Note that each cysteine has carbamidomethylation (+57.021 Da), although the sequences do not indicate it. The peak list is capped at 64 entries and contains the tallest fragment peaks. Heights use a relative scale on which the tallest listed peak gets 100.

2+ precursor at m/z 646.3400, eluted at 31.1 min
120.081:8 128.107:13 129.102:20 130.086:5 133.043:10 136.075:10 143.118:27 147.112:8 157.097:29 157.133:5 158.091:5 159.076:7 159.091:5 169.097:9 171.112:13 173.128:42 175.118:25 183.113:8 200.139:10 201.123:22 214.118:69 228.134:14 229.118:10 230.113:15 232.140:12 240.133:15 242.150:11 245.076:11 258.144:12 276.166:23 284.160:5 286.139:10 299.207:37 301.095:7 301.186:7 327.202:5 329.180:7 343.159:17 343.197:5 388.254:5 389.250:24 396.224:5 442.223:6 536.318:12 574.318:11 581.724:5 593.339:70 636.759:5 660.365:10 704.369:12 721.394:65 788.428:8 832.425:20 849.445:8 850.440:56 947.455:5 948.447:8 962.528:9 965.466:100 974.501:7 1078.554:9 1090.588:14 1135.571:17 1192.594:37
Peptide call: VGGLDEQGFLTR
Match confidence: 0.90
PTMs: none; Molecular formula: C56H90N16O19; Calculated monoisotopic mass: 1290.6568 Da; Matched intensity: 71%; Backbone bonds with an ion: 11 of 11; Protein match: C-type lectin domain family 4 member G (CLEC4G, Q6UXB4); Species: Homo sapiens; Stretches of unproven order: none
Peak labels: 175.118 (y_1) | 276.166 (y_2) | 389.250 (y_3) | 536.318 (y_4) | 593.339 (y_5) | 721.394 (y_6) | 850.440 (y_7) | 965.466 (y_8) | 1078.554 (y_9) | 1135.571 (y_10) | 1192.594 (y_11) | 157.097 (b_2) | 214.118 (b_3) | 327.202 (b_4) | 158.091 (y_1-NH3) | 704.369 (y_6-NH3) | 832.425 (y_7-H2O) | 947.455 (y_8-H2O) | 948.447 (y_8-NH3) | 129.102 (a_2) | 299.207 (a_4) | 143.118 (int GL-CO) | 171.112 (int GL) | 201.123 (int LD-CO) | 228.134 (int GGL) | 229.118 (int LD) | 245.076 (int DE) | 286.139 (int GLD) | 343.159 (int GGLD) | 120.081 (imm. F)

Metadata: Source species: Homo sapiens. Experimental condition: material: urine; clinical group: healthy; extract: protein fraction (ultrafiltration retentate, digested); fraction: fraction 3-5; method: LC-MS/MS, Q Exactive. The fragments were produced by HCD.